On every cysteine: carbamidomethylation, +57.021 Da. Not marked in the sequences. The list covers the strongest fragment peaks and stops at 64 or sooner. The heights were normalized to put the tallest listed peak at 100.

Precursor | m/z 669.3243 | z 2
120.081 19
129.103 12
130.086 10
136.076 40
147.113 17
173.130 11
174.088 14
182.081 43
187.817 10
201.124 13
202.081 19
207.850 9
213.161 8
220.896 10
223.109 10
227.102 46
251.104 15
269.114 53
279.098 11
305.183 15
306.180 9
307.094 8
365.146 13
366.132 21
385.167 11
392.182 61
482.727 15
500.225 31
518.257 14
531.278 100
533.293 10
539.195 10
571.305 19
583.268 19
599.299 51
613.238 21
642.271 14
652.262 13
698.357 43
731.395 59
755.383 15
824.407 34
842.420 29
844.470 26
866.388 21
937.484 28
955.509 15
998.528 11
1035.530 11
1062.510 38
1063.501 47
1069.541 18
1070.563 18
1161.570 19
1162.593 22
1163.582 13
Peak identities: 182.081 y1, 269.114 y2, 583.268 y5, 500.225 b5, 599.299 b6, 698.357 b7, 755.383 b8, 842.420 b9, 955.509 b10, 1069.541 b11, 251.104 y2-18, 365.146 y3-18, 366.132 y3-17, 824.407 b9-18, 937.484 b10-18, 120.081 imm F, 136.076 imm Y
Proposed peptides:
1) GSFAHVVGSINSY [high, 99%]
Elemental formula: C60H88N16O19
Calculated monoisotopic mass: 1336.6412 Da
Error: -5.3 ppm
Intensity explained: 38%
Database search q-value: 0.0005
Protein match: Mannitol 2-dehydrogenase (AO090011000230, Q2U100)
Protein's organism: Aspergillus oryzae
Precursor neutral mass: 1336.634 Da
Specificity: one end was not made by the enzyme
Order not fixed by the main ion series: G1-H5

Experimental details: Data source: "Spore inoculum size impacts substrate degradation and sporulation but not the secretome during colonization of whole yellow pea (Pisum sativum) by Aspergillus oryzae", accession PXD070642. The study's record names Lathyrus oleraceus and Aspergillus oryzae RIB40. Peptides were produced with trypsin as the protease. For these measurements the instrument was Orbitrap Exploris 480.